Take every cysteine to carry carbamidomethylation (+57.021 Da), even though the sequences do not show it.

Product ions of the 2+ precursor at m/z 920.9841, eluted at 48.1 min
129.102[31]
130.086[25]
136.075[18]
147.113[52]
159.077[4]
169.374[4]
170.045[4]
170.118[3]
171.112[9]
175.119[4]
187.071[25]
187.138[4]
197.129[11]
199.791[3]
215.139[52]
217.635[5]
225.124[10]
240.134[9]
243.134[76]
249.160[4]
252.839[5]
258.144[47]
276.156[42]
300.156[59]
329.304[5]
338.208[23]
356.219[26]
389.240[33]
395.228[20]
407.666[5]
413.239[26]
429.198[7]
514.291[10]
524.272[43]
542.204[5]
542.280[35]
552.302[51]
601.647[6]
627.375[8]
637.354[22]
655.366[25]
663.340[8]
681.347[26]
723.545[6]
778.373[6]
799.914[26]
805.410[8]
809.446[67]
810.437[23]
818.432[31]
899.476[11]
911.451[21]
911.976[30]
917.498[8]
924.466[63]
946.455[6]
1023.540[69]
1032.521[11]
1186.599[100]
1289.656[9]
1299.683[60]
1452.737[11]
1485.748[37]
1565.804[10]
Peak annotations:
1186.599: y9
243.134: b2
1023.540: y8
809.446: y6
924.466: y7
1299.683: y10
300.156: int LGE
215.139: a2
147.113: y1
552.302: y4
258.144: y2-H2O
524.272: b5-H2O
276.156: y2
1485.748: y12
542.280: b5
389.240: y3
818.432: b7
129.102: y1-H2O
911.976: precursor-H2O++
799.914: y13++
356.219: b3
413.239: b4
681.347: y5
187.071: int GE
130.086: y1-NH3
655.366: b6
338.208: b3-H2O
637.354: b6-H2O
395.228: b4-H2O
136.075: immonium Y
1452.737: b12
1032.521: b9
1565.804: b13
225.124: b2-H2O
514.291: a5
1289.656: b11
171.112: int LG
627.375: a6
917.498: b8
663.340: y5-H2O
159.077: int GE-CO
Suggested sequence: Q[+0.9840]LLGELYVDKEYLEK
Reliability: 0.99
Mods: deamidation on Q1
Chemical formula: C85H133N17O28
Theoretical neutral mass: 1839.9506 Da
Precursor error: +1.7 ppm
From protein: Outer dynein arm-docking complex subunit 4 (ODAD4, Q96NG3)
Position in protein: 189-203
Species: Homo sapiens

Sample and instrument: Organism: Homo sapiens. Proteolysis: trypsin. The spectra were recorded with HCD fragmentation.